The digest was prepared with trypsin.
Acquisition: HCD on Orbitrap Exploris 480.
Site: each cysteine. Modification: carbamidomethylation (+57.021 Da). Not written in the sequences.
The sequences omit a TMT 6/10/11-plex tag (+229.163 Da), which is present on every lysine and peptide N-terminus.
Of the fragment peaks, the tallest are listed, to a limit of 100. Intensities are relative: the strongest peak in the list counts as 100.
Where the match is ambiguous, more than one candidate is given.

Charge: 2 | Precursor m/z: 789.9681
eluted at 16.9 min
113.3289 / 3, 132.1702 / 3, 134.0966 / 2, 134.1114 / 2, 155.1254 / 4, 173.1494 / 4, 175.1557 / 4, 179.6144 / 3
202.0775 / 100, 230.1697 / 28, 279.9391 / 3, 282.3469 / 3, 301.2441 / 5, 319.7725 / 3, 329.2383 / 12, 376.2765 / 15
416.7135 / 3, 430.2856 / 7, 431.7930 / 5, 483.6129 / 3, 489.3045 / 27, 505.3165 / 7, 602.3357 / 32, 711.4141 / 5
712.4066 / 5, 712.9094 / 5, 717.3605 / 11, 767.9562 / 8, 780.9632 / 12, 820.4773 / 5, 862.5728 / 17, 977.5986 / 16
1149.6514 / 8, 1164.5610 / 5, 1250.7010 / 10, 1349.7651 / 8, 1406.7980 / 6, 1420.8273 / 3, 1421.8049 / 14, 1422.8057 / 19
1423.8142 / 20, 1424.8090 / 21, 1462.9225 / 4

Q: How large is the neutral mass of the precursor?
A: Result 1577.922 Da; calc: (m/z − 1.00728) × 2.

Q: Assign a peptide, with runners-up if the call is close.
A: VTGN(deam)DKEK (99%)

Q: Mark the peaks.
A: 230.1697 is whole tag, 301.2441 is a1, 329.2383 is b1, 376.2765 is y1, 430.2856 is b2, 489.3045 is y4^2, 505.3165 is y2, 602.3357 is b4, 717.3605 is b5, 780.9632 is p-H2O^2, 862.5728 is y3, 977.5986 is y4, 1149.6514 is y6, 1250.7010 is y7

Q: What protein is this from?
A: Alpha-2-macroglobulin domain-containing protein (EU348_02905, A0A411DIF3, Chryseobacterium indologenes), residues 1044 to 1051.

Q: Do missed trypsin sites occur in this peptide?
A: 1 left uncut: after K6.

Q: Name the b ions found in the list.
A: b1, b2, b4 and b5.